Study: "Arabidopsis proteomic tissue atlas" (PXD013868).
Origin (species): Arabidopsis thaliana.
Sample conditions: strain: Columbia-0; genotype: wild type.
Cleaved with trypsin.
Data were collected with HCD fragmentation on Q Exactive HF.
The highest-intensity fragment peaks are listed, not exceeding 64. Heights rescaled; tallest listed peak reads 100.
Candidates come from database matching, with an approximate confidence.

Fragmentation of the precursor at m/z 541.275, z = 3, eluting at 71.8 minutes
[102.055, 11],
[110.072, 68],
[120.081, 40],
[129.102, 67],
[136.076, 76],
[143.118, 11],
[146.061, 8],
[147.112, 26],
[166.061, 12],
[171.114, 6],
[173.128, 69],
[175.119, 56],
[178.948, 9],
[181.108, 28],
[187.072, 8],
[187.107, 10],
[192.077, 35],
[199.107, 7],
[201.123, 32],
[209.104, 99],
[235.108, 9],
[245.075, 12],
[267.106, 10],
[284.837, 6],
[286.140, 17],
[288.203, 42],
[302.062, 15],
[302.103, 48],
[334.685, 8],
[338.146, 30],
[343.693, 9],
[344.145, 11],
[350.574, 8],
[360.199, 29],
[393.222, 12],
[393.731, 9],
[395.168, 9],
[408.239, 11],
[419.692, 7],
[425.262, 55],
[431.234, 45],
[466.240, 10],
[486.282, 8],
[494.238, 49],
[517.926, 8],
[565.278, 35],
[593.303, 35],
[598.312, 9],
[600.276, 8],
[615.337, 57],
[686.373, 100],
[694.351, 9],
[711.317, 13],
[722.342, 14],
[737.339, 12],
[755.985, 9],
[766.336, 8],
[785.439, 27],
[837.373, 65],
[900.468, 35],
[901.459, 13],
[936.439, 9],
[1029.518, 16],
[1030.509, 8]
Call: AHEGVVEDVAW(kyn)HLR, probability 0.90
Modifications: oxidation to kynurenine on W11
Intensity explained: 57%
Species: Arabidopsis thaliana
Precursor neutral mass: 1620.803 Da
What each peak is:
| m/z | ion |
|---|---|
| 102.055 | imm(E) |
| 110.072 | imm(H) |
| 143.118 | int(VA-CO) |
| 171.114 | int(VA) |
| 175.119 | y1+ |
| 181.108 | a2+ |
| 187.072 | int(EG) |
| 209.104 | b2+ |
| 245.075 | int(ED) |
| 267.106 | int(HE) |
| 286.140 | int(EGV) |
| 288.203 | y2+ |
| 338.146 | b3+ |
| 343.693 | y5++ |
| 344.145 | int(VED) |
| 393.222 | y6++ |
| 395.168 | b4+ |
| 408.239 | y3-NH3+ |
| 425.262 | y3+ |
| 466.240 | a5+ |
| 494.238 | b5+ |
| 593.303 | b6+ |
| 598.312 | y4-NH3+ |
| 615.337 | y4+ |
| 686.373 | y5+ |
| 694.351 | a7+ |
| 722.342 | b7+ |
| 785.439 | y6+ |
| 837.373 | b8+ |
| 900.468 | y7+ |
| 936.439 | b9+ |
| 1029.518 | y8+ |